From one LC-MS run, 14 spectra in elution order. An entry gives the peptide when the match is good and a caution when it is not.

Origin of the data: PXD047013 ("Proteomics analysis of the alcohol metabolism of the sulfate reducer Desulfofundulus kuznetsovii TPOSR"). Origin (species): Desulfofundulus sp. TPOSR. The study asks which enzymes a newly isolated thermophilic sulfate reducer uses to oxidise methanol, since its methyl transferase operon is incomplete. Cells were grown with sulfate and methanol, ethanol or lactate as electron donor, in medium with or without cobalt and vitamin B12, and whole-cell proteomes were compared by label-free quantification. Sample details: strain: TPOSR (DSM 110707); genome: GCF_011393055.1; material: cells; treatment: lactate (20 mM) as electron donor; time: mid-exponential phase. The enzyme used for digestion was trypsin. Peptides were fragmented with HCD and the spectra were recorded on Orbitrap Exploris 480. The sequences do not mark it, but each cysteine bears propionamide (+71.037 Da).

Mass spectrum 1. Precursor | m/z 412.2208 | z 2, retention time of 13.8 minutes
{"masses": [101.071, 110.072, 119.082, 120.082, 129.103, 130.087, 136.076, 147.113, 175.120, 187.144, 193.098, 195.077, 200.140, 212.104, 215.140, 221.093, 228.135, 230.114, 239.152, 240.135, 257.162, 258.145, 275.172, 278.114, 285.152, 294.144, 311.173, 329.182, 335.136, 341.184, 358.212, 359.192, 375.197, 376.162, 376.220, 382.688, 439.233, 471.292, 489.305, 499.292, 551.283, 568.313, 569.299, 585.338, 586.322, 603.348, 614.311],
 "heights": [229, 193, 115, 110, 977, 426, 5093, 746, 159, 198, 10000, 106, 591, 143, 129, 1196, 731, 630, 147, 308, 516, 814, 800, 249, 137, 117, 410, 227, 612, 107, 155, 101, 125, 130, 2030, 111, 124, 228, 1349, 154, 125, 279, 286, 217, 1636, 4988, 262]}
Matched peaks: 147.113 [y1] | 275.172 [y2] | 376.220 [y3] | 489.305 [y4] | 603.348 [y5] | 221.093 [b2] | 335.136 [b3] | 129.103 [y1-H2O] | 130.087 [y1-NH3] | 257.162 [y2-H2O] | 258.145 [y2-NH3] | 358.212 [y3-H2O] | 359.192 [y3-NH3] | 471.292 [y4-H2O] | 585.338 [y5-H2O] | 586.322 [y5-NH3] | 375.197 [y6-NH3++] | 193.098 [a2] | 187.144 [int. LT-CO] | 200.140 [int. NL-CO] | 212.104 [int. TQ-H2O] | 215.140 [int. LT] | 228.135 [int. NL] | 230.114 [int. TQ] | 278.114 [int. YN] | 311.173 [int. NLT-H2O] | 329.182 [int. NLT] | 101.071 [immonium Q] | 136.076 [immonium Y]
Assignment: GYNLTQK
ID confidence: very high, 99%
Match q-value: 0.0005 | Neutral mass: 822.427 Da

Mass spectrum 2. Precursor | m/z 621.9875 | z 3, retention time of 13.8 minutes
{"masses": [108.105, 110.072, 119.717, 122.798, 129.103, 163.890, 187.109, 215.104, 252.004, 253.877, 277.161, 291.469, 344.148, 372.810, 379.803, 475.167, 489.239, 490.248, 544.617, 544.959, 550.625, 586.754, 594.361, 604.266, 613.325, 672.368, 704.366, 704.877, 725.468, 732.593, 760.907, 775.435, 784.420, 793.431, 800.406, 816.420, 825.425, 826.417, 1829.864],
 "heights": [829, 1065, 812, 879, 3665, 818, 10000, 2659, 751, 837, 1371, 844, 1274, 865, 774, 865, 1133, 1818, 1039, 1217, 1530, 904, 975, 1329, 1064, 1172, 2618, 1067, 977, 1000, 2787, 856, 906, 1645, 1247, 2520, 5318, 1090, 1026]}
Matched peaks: 775.435 [y6] | 704.366 [y11++] | 760.907 [y12++] | 825.425 [y13++] | 550.625 [y13+++] | 215.104 [b2] | 344.148 [b3] | 604.266 [b5] | 129.103 [y1-H2O] | 672.368 [y11-CH4SO++] | 793.431 [y13-CH4SO++] | 816.420 [y13-H2O++] | 187.109 [a2] | 489.239 [int. VEIM[+15.9949]]
Assignment: DVEIM[+15.9949]VEKEEEKKNK
ID confidence: high, 90%
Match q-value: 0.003 | Neutral mass: 1862.941 Da

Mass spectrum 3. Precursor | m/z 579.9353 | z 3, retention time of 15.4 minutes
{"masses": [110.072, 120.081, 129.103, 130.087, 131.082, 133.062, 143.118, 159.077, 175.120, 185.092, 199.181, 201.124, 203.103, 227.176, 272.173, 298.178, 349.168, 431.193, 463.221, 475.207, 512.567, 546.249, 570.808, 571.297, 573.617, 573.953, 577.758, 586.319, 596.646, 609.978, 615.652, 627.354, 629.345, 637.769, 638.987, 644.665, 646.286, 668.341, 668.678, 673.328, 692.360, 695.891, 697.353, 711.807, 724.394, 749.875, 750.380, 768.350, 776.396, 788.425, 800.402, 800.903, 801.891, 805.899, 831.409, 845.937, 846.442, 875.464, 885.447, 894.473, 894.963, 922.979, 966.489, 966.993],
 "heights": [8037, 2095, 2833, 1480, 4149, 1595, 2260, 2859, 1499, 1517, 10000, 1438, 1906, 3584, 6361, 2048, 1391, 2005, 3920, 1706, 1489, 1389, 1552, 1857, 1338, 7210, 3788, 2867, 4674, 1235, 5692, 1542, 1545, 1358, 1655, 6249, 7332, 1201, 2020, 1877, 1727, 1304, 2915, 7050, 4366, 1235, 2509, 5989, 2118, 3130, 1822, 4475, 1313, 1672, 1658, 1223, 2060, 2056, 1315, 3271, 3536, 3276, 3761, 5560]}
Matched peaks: 175.120 [y1] | 349.168 [y2] | 463.221 [y7++] | 577.758 [y9++] | 646.286 [y10++] | 711.807 [y11++] | 768.350 [y12++] | 512.567 [y12+++] | 546.249 [y13+++] | 203.103 [b2] | 637.769 [y10-NH3++] | 185.092 [b2-H2O] | 298.178 [b3-H2O] | 110.072 [immonium H] | 120.081 [immonium F]
Assignment: TTLMHNDSGRFECR
ID confidence: very high, 99%
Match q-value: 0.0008 | Neutral mass: 1736.784 Da

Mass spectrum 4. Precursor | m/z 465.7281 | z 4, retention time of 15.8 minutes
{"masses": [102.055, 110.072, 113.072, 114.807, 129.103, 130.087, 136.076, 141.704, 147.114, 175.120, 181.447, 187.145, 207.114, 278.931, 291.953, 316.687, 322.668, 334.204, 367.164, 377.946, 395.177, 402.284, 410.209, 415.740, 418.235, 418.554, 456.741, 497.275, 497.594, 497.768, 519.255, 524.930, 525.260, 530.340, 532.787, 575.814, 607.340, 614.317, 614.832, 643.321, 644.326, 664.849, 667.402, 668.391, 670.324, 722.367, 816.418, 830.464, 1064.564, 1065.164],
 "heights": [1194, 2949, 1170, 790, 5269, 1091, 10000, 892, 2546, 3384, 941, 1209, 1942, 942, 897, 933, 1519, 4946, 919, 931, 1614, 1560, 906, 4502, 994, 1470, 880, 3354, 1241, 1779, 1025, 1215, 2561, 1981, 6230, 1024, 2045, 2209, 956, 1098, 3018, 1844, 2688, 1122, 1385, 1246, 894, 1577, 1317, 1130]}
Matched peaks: 175.120 [y1] | 402.284 [y3] | 530.340 [y4] | 667.402 [y5] | 334.204 [y5++] | 830.464 [y6] | 415.740 [y6++] | 497.275 [y7++] | 1064.564 [y8] | 532.787 [y8++] | 614.317 [y9++] | 664.849 [y10++] | 524.930 [y12+++] | 367.164 [b4-H2O] | 102.055 [a1] | 110.072 [immonium H] | 136.076 [immonium Y]
Assignment: EGTPM[+15.9949]TYAYYHQVKR
ID confidence: very high, 99%
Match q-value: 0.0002 | Neutral mass: 1858.883 Da

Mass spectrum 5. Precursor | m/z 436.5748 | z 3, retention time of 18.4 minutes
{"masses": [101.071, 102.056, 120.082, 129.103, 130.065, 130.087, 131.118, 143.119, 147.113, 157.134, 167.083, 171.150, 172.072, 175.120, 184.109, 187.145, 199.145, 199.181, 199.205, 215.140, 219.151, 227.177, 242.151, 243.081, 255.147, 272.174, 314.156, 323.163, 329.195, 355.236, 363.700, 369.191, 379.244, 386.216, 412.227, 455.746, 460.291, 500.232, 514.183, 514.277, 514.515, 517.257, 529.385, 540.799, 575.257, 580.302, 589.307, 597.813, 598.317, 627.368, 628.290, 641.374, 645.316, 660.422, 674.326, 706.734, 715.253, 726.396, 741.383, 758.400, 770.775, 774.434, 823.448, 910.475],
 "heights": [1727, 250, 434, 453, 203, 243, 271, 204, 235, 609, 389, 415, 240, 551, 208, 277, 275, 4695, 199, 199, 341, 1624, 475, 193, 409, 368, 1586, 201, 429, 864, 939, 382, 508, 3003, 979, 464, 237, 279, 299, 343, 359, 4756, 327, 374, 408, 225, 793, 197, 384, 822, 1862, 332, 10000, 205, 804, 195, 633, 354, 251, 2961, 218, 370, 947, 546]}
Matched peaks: 175.120 [y1] | 460.291 [y4] | 726.396 [y6] | 363.700 [y6++] | 823.448 [y7] | 412.227 [y7++] | 910.475 [y8] | 455.746 [y8++] | 540.799 [y10++] | 597.813 [y11++] | 329.195 [y3-H2O] | 589.307 [y11-NH3++] | 102.056 [immonium E]
Assignment: INGLSPHEITAR
ID confidence: high, 90%
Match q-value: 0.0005 | Neutral mass: 1306.703 Da

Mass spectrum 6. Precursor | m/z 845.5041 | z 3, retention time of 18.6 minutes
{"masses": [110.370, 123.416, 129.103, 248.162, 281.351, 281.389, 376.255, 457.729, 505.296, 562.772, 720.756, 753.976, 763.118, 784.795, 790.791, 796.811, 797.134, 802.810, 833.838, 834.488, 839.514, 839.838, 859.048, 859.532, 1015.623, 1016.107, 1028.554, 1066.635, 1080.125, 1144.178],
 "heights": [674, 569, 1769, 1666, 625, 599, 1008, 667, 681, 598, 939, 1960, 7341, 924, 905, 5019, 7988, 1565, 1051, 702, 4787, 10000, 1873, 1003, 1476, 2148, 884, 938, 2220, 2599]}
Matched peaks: 248.162 [y2] | 376.255 [y3] | 505.296 [y4] | 1028.554 [y9] | 753.976 [b13++] | 859.048 [b15++] | 1080.125 [b19++] | 1144.178 [b20++] | 129.103 [y1-H2O] | 839.838 [prec-NH3+++]
Assignment: MKIRPLGERVVVKPLPSEEKTK
ID confidence: low, 60%
Neutral mass: 2533.490 Da

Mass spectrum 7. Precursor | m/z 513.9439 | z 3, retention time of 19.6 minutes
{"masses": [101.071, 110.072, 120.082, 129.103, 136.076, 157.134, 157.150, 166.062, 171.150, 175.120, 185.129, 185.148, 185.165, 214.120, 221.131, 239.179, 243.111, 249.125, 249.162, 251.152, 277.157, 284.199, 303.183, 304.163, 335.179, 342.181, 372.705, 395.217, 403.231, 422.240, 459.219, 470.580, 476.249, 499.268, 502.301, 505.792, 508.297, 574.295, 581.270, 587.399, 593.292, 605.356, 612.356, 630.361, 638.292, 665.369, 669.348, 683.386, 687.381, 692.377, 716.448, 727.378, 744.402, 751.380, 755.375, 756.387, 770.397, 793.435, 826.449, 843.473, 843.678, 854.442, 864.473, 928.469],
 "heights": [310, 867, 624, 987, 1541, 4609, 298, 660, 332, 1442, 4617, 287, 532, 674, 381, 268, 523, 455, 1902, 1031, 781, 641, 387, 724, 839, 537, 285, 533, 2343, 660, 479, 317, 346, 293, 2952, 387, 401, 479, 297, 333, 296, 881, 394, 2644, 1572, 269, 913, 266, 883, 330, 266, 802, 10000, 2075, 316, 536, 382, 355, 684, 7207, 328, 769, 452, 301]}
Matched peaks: 175.120 [y1] | 459.219 [y3] | 669.348 [y5] | 335.179 [y5++] | 756.387 [y6] | 928.469 [y8] | 476.249 [y12+++] | 251.152 [b2] | 499.268 [b4] | 612.356 [b5] | 683.386 [b6] | 395.217 [y3-CH4SO] | 605.356 [y5-CH4SO] | 303.183 [y5-CH4SO++] | 793.435 [y7-CH4SO] | 864.473 [y8-CH4SO] | 665.369 [b6-H2O] | 110.072 [immonium H] | 120.082 [immonium F]
Assignment: IHTFIATSPIHM[+15.9949]R
ID confidence: high, 90%
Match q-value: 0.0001 | Neutral mass: 1538.810 Da
Further peaks fit a co-eluting peptide: ALVNQVVER/2 at m/z 514.30, with 185.129 [b2] | 284.199 [b3] | 304.163 [y2] | 403.231 [y3] | 502.301 [y4] | 630.361 [y5] | 744.402 [y6] | 843.473 [y7]

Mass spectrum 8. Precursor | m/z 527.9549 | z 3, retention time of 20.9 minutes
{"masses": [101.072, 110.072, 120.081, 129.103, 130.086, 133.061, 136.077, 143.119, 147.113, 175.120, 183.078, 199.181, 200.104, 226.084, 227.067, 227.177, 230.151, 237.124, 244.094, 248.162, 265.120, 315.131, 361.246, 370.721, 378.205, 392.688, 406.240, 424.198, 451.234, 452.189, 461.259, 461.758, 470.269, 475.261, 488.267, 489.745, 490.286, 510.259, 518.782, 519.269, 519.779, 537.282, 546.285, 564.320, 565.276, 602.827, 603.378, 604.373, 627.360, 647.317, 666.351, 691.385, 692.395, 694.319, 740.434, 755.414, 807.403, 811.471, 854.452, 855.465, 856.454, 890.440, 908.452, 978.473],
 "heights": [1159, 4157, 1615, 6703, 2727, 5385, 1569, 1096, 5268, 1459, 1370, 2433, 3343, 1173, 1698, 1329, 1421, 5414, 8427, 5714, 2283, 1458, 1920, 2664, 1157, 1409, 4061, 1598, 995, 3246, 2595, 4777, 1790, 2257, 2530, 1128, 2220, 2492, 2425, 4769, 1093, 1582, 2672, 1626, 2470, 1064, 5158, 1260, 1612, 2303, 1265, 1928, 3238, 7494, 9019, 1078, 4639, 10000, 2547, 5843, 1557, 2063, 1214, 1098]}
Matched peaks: 147.113 [y1] | 978.473 [y10] | 489.745 [y10++] | 546.285 [y11++] | 602.827 [y12++] | 265.120 [b2] | 378.205 [b3] | 604.373 [b5] | 129.103 [y1-H2O] | 130.086 [y1-NH3] | 537.282 [y5-H2O] | 237.124 [a2] | 110.072 [immonium H] | 136.077 [immonium Y]
Assignment: TYLIIGTAGHVDHGK
ID confidence: high, 90%
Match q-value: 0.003 | Neutral mass: 1580.843 Da

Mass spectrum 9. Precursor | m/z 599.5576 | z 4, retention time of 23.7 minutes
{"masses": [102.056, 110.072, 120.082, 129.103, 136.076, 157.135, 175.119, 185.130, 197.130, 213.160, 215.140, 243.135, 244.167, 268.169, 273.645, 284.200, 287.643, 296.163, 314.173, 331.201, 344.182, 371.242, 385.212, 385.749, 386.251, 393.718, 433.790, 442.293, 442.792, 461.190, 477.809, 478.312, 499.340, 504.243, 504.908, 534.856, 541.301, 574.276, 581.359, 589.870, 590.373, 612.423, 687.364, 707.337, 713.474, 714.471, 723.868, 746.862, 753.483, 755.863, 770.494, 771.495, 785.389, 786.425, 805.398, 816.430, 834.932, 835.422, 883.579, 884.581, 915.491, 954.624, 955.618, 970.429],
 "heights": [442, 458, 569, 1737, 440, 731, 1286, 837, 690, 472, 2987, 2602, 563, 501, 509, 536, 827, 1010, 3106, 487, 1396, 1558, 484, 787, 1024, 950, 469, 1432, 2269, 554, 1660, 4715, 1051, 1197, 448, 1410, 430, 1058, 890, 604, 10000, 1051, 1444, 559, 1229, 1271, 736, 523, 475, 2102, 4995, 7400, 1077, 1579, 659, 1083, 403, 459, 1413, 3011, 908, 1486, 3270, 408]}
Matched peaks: 244.167 [y2] | 331.201 [y3] | 970.429 [y8] | 707.337 [y12++] | 755.863 [y13++] | 504.243 [y13+++] | 805.398 [y14++] | 461.190 [b4] | 574.276 [b5] | 287.643 [b5++] | 687.364 [b6] | 344.182 [b6++] | 786.425 [b7] | 393.718 [b7++] | 129.103 [y1-H2O] | 314.173 [y3-NH3] | 723.868 [y13-CH4SO++] | 746.862 [y13-H2O++] | 102.056 [immonium E] | 110.072 [immonium H] | 136.076 [immonium Y]
Assignment: HGHEILVVPTDKVDYM[+15.9949]DVSPK
ID confidence: high, 90%
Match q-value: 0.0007 | Neutral mass: 2394.201 Da
Further peaks fit a co-eluting peptide: ELALGTIKPVR/2 at m/z 598.88, with 175.119 [y1] | 243.135 [b2] | 371.242 [y3] | 499.340 [y4] | 612.423 [y5] | 713.474 [y6] | 770.494 [y7] | 883.579 [y8]

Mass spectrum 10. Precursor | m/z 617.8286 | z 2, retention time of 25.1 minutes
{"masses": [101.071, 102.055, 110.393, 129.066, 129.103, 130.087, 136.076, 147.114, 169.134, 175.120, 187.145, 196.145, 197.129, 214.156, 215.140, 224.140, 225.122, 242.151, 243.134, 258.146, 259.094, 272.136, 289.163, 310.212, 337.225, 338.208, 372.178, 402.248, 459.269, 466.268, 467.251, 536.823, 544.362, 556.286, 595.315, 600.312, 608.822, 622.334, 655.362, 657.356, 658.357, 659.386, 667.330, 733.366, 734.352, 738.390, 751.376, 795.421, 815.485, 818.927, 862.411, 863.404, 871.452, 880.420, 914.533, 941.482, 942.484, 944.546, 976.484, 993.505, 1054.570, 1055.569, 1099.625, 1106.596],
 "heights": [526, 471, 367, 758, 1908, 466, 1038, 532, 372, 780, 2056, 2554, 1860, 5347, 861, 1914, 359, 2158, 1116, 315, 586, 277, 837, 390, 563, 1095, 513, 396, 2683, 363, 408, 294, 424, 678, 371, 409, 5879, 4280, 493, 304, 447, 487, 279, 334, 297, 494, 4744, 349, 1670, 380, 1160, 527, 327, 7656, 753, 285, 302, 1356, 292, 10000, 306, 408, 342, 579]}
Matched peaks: 175.120 [y1] | 289.163 [y2] | 402.248 [y3] | 459.269 [y4] | 622.334 [y5] | 751.376 [y6] | 880.420 [y7] | 993.505 [y8] | 1106.596 [y9] | 242.151 [b2] | 272.136 [y2-NH3] | 733.366 [y6-H2O] | 734.352 [y6-NH3] | 862.411 [y7-H2O] | 976.484 [y8-NH3] | 224.140 [b2-H2O] | 225.122 [b2-NH3] | 337.225 [b3-H2O] | 338.208 [b3-NH3] | 466.268 [b4-H2O] | 467.251 [b4-NH3] | 595.315 [b5-H2O] | 101.071 [a1] | 214.156 [a2] | 608.822 [prec-H2O++] | 215.140 [int. IE-CO] | 243.134 [int. IE] | 259.094 [int. EE] | 372.178 [int. IEE] | 102.055 [immonium E] | 136.076 [immonium Y]
Assignment: QIIEEYGLNR
ID confidence: very high, 99%
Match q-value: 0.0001 | Neutral mass: 1233.643 Da
Further peaks fit a co-eluting peptide: GRNVEVTNALKEYVEK/3 at m/z 617.00, with 147.114 [y1] | 556.286 [b5] | 667.330 [y5] | 941.482 [b9] | 1054.570 [b10]

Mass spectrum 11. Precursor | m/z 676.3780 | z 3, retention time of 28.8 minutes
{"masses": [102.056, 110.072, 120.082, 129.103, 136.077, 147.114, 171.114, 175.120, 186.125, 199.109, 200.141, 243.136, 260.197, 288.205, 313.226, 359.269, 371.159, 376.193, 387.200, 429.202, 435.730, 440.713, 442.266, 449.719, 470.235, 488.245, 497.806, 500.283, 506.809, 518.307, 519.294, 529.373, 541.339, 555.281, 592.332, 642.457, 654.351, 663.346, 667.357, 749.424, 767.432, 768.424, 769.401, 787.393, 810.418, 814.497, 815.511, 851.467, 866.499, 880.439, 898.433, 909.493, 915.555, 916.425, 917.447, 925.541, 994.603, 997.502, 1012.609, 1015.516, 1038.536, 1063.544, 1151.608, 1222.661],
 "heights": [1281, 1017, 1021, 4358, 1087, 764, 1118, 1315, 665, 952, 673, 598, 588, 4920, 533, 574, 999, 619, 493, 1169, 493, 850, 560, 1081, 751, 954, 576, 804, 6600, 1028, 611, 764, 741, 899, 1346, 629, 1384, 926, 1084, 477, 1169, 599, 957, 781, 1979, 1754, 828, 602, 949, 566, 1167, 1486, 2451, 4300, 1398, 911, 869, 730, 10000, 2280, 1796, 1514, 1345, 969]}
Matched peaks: 147.114 [y1] | 359.269 [y3] | 529.373 [y5] | 642.457 [y6] | 814.497 [y8] | 915.555 [y9] | 1012.609 [y10] | 506.809 [y10++] | 186.125 [b2] | 387.200 [b4] | 488.245 [b5] | 787.393 [b8] | 916.425 [b9] | 1015.516 [b10] | 129.103 [y1-H2O] | 994.603 [y10-H2O] | 497.806 [y10-H2O++] | 470.235 [b5-H2O] | 898.433 [b9-H2O] | 449.719 [b9-H2O++] | 997.502 [b10-H2O] | 171.114 [int. AV] | 199.109 [int. TP] | 371.159 [int. PTGD] | 429.202 [int. PTTE] | 555.281 [int. PTGDIA] | 102.056 [immonium E]
Assignment: GKNSTPTTEVPTGDIAVLVK
ID confidence: very high, 99%
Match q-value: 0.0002 | Neutral mass: 2026.112 Da
Further peaks fit a co-eluting peptide: KALEVFYPDIR/2 at m/z 675.88, with 175.120 [y1] | 200.141 [b2] | 288.205 [y2] | 313.226 [b3] | 442.266 [b4] | 500.283 [y4] | 541.339 [b5] | 663.346 [y5] | 810.418 [y6] | 851.467 [b7] | 909.493 [y7] | 1038.536 [y8] | 1063.544 [b9] | 1151.608 [y9]

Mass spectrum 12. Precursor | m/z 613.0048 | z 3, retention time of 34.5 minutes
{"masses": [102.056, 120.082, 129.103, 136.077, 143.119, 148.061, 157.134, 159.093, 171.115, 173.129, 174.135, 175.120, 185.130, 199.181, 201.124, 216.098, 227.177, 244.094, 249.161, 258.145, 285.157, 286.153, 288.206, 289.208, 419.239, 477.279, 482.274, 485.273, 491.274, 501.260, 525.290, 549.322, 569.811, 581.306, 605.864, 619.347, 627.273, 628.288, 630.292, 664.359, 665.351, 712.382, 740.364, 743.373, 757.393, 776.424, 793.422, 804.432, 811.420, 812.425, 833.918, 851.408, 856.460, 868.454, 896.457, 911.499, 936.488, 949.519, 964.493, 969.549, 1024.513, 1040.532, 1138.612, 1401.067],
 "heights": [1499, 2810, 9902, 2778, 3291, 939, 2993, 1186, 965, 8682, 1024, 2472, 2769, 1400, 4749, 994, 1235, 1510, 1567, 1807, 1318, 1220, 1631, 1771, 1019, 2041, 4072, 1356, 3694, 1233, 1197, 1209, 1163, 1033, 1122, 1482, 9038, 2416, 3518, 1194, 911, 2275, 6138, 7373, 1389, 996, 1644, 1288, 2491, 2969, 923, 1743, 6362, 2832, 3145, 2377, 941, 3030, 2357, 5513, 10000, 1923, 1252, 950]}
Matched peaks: 175.120 [y1] | 630.292 [y4] | 743.373 [y5] | 856.460 [y6] | 969.549 [y7] | 485.273 [y7++] | 549.322 [y8++] | 605.864 [y9++] | 776.424 [y12++] | 286.153 [b2] | 627.273 [b5] | 740.364 [b6] | 868.454 [b7] | 491.274 [b8++] | 482.274 [b8-H2O++] | 102.056 [a1] | 136.077 [immonium Y]
Assignment: ERPEDIKLLLEYYR
ID confidence: very high, 99%
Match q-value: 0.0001 | Neutral mass: 1835.993 Da

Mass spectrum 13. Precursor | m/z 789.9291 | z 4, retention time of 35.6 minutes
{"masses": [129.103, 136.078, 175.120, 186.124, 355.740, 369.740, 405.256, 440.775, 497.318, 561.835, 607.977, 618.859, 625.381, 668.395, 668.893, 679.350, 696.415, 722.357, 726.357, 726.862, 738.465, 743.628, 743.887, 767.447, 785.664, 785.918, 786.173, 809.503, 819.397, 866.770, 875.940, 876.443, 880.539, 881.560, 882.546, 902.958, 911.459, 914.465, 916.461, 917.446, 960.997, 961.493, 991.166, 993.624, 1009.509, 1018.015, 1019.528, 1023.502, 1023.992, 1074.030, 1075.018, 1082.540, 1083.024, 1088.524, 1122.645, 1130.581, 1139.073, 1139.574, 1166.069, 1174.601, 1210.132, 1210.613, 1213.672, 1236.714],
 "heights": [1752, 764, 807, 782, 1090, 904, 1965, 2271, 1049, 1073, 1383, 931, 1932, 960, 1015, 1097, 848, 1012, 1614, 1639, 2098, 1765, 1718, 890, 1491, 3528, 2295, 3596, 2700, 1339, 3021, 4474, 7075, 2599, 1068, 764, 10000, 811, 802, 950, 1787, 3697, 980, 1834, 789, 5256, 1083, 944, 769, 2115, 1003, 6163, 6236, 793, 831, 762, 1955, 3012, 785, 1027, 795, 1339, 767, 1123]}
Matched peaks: 175.120 [y1] | 914.465 [y8] | 726.357 [y12++] | 819.397 [y13++] | 875.940 [y14++] | 911.459 [y15++] | 607.977 [y15+++] | 960.997 [y16++] | 1018.015 [y17++] | 1082.540 [y18++] | 1139.073 [y19++] | 1174.601 [y20++] | 1210.132 [y21++] | 625.381 [b6] | 738.465 [b7] | 369.740 [b7++] | 809.503 [b8] | 405.256 [b8++] | 880.539 [b9] | 440.775 [b9++] | 993.624 [b10] | 497.318 [b10++] | 561.835 [b11++] | 1236.714 [b12] | 618.859 [b12++] | 668.395 [b13++] | 1009.509 [y17-NH3++] | 1074.030 [y18-NH3++] | 1213.672 [b22-NH3++] | 785.664 [prec-NH3++++] | 668.893 [b13++ M+1] | 726.862 [y12++ M+1] | 785.918 [prec-NH3++++ M+1] | 786.173 [prec-NH3++++ M+2] | 876.443 [y14++ M+1] | 961.493 [y16++ M+1] | 1139.574 [y19++ M+1]
Assignment: ILRGNALAALENVALWHERDISHSSVER
ID confidence: high, 90%
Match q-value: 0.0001 | Neutral mass: 3155.687 Da

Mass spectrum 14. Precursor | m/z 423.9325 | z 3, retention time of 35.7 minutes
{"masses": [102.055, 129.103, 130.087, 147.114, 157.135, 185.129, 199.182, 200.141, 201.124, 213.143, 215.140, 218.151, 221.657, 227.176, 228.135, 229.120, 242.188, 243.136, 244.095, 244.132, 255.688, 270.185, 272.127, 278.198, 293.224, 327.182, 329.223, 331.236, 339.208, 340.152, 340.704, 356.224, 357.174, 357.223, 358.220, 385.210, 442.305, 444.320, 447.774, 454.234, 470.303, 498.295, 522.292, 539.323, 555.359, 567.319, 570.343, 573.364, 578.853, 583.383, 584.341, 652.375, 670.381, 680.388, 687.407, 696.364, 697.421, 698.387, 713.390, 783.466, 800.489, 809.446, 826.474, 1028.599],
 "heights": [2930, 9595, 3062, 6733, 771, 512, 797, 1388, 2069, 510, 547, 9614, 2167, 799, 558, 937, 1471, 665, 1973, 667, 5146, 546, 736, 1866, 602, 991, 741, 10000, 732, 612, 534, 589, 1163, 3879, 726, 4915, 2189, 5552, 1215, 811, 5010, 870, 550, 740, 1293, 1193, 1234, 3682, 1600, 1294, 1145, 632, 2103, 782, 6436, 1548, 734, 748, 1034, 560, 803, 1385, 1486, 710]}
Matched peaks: 147.114 [y1] | 218.151 [y2] | 331.236 [y3] | 444.320 [y4] | 573.364 [y5] | 687.407 [y6] | 800.489 [y7] | 1028.599 [y9] | 578.853 [y10++] | 242.188 [b2] | 470.303 [b4] | 583.383 [b5] | 697.421 [b6] | 826.474 [b7] | 129.103 [y1-H2O] | 130.087 [y1-NH3] | 200.141 [y2-H2O] | 201.124 [y2-NH3] | 670.381 [y6-NH3] | 783.466 [y7-NH3] | 570.343 [y10-NH3++] | 339.208 [b3-H2O] | 340.704 [b6-NH3++] | 809.446 [b7-NH3] | 329.223 [a3] | 442.305 [a4] | 157.135 [int. LA-CO] | 185.129 [int. LA] | 199.182 [int. IL-CO] | 215.140 [int. EL-CO] | 227.176 [int. IL] | 228.135 [int. LN] | 229.120 [int. DI] | 243.136 [int. EL] | 244.095 [int. NE] | 244.132 [int. KD] | 102.055 [immonium E]
Assignment: IKDILNELLAK
ID confidence: very high, 99%
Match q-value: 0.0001 | Neutral mass: 1268.776 Da